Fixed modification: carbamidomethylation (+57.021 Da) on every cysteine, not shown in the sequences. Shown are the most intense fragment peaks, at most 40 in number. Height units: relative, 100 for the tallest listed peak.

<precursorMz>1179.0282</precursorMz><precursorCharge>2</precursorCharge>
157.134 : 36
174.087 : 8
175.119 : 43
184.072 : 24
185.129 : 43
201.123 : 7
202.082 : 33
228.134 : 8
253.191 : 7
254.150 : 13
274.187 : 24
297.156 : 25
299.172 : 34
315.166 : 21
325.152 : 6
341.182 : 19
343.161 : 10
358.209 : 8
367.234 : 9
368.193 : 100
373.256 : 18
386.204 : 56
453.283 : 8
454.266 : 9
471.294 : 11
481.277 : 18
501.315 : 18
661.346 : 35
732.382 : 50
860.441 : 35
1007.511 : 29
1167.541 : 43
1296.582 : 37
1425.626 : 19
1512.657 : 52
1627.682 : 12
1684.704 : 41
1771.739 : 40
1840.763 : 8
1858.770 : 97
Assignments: 175.119 [y_1] | 274.187 [y_2] | 373.256 [y_3] | 501.315 [y_4] | 661.346 [y_5] | 732.382 [y_6] | 860.441 [y_7] | 1007.511 [y_8] | 1167.541 [y_9] | 1296.582 [y_10] | 1425.626 [y_11] | 1512.657 [y_12] | 1627.682 [y_13] | 1684.704 [y_14] | 1771.739 [y_15] | 1858.770 [y_16] | 185.129 [b_2] | 299.172 [b_3] | 386.204 [b_4] | 1840.763 [y_16-H2O] | 368.193 [b_4-H2O] | 481.277 [b_5-H2O] | 157.134 [a_2] | 358.209 [a_4] | 174.087 [NS-CO internal] | 184.072 [NS-H2O internal] | 201.123 [SI internal] | 202.082 [NS internal] | 228.134 [IN internal] | 297.156 [INS-H2O internal] | 315.166 [INS internal]
First choice: AINSISSGDSEECFQACQVVR
ID confidence: 99%
Mods: only the fixed ones; Theoretical neutral mass: 2356.0424 Da; Precursor error: -0.2 ppm; Matched intensity: 92%; Cleavages seen: 19 of 20; Precursor neutral mass: 2356.042 Da; Residues the ladder does not order: A1-I2

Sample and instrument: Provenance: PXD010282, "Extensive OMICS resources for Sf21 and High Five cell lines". The study covers Spodoptera frugiperda and Trichoplusia ni. Proteolysis was carried out with trypsin. Note that fragments of known charge are reported as if singly charged.